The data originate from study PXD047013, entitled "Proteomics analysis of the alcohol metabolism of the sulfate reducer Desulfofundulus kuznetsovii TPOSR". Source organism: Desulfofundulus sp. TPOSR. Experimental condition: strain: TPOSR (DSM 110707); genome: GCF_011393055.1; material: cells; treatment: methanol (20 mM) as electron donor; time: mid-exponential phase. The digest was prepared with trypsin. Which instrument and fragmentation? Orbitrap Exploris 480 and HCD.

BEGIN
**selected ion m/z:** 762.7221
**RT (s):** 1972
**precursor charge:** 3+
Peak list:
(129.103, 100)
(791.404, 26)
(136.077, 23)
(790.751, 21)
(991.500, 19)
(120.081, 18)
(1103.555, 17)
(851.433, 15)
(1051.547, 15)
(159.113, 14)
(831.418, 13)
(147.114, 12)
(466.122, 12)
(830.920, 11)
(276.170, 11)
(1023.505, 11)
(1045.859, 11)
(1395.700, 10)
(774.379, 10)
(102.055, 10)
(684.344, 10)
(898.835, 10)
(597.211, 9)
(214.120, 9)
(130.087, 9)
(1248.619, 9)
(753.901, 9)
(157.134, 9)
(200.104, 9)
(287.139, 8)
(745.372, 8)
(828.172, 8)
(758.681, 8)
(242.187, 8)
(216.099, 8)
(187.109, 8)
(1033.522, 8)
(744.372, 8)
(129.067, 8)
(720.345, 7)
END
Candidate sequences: not identified
Precursor neutral mass: 2285.144 Da